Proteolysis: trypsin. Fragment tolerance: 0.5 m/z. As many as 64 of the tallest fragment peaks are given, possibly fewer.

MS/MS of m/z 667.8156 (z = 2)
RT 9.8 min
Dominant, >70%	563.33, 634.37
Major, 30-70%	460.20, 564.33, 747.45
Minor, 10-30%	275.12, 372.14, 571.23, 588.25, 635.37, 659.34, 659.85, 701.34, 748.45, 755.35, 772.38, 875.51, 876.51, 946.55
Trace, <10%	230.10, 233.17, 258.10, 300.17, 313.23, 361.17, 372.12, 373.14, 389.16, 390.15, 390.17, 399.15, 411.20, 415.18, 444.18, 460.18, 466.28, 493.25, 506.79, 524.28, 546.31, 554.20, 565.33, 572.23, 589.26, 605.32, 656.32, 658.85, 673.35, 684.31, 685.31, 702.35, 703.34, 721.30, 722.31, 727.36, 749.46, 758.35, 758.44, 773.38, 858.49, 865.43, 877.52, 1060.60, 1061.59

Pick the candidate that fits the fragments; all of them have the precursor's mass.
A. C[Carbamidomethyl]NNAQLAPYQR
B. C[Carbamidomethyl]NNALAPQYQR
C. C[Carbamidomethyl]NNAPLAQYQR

Best fit: A
Matched ions (b and y): 13 for A, 8 for B and 9 for C.

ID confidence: 0.99
Matched peaks:
- 258.10: b2-NH3
- 275.12: b2
- 361.17: a3
- 372.14: b3-NH3
- 373.14: b3-NH3 13C
- 389.16: b3
- 460.20: b4
- 466.28: y3
- 546.31: y4-NH3
- 563.33: y4
- 564.33: y4 13C
- 571.23: b5-NH3
- 572.23: b5-NH3 13C
- 588.25: b5
- 634.37: y5
- 635.37: y5 13C
- 658.85: p-H2O++
- 673.35: a6
- 684.31: b6-NH3
- 685.31: b6-NH3 13C
- 701.34: b6
- 702.35: b6 13C
- 747.45: y6
- 755.35: b7-NH3
- 772.38: b7
- 773.38: b7 13C
- 858.49: y7-NH3
- 875.51: y7
- 876.51: y7 13C
- 946.55: y8
- 1060.60: y9